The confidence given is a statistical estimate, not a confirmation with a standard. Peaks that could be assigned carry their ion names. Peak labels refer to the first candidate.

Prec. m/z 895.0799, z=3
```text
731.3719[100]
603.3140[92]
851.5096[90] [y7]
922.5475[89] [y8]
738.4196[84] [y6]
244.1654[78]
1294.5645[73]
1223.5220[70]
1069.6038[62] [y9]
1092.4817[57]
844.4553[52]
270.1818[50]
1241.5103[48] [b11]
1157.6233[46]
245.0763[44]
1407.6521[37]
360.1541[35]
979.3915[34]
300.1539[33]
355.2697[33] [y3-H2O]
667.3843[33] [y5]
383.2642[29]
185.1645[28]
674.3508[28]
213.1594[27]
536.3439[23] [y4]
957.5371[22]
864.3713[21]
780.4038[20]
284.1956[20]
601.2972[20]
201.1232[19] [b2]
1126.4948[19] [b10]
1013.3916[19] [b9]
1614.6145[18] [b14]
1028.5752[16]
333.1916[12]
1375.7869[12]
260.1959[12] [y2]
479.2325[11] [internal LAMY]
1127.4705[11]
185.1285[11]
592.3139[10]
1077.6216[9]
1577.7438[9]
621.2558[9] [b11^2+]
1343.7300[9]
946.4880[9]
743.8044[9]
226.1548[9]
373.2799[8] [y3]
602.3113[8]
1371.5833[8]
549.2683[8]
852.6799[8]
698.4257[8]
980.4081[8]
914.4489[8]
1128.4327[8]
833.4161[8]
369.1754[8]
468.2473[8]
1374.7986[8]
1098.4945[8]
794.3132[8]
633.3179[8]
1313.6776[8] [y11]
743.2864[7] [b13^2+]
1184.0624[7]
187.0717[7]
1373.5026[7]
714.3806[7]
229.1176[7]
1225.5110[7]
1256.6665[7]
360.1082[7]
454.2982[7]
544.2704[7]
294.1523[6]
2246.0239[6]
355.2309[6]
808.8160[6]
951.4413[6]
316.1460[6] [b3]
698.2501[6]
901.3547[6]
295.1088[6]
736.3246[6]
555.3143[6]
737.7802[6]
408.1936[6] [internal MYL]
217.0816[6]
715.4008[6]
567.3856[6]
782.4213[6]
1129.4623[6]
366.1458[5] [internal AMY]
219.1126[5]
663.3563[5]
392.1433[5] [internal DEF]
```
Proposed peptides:
  LSDIDHDGC[Carbamidomethyl]LDEDEFALAMYLIK (99%)
Formula: C117H179N27O41S2
Calculated monoisotopic mass: 2682.2193 Da
Precursor mass error: -0.5 ppm
Bonds covered: 15 of 22
Protein match: Uncharacterized protein (NEMVEDRAFT_v1g158412, A7RGP8)
Residues: 490-512
Organism: Nematostella vectensis
Observed mass: 2682.218 Da

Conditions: Organism(s): Nematostella vectensis. Proteins were proteolysed with trypsin. Acquired on Q Exactive. The software merged each recognised isotope cluster into one peak at charge 1.